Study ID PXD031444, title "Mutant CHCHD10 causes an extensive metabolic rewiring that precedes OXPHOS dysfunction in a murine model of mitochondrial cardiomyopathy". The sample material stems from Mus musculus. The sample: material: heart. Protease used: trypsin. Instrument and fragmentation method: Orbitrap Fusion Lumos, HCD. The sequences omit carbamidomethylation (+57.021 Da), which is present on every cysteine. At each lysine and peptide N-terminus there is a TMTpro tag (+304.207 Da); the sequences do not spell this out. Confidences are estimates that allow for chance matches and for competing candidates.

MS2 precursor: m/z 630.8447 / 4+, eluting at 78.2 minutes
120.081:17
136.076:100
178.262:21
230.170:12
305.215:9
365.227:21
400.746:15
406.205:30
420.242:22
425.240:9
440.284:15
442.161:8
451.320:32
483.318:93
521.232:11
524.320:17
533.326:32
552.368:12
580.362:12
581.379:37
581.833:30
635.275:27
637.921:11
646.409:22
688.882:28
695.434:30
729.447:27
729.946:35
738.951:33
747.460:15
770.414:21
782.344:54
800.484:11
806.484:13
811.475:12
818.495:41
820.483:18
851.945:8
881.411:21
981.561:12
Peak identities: y4 at 406.205; y5 +D at 521.232; y6 +N at 635.275; y7 +F at 782.344; y8 +V at 881.411; b1 +D at 420.242; b2 +L at 533.326; b3++ +K at 483.318; b5++ +PV at 581.379; b6++ +L at 637.921; b7++ +D at 695.434; b8++ +S at 738.951; b9++ +Y at 820.483; b8-H2O++ at 729.946; b9-H2O++ at 811.475; int. PVLD at 425.240; imm F at 120.081; imm Y at 136.076; intact tag at 305.215
What it could be:
1) DLKPVLDSYVFNDGSSR: firm, 99%
Modified residues: only the fixed ones
Calculated monoisotopic mass: 2519.3517 Da
Precursor mass error: -0.8 ppm
Matched intensity: 61%
Backbone bonds with an ion: 12 of 16
Protein match: Tumor susceptibility gene 101 protein (Tsg101, Q61187)
Residues: 34-50
Neutral mass: 2519.350 Da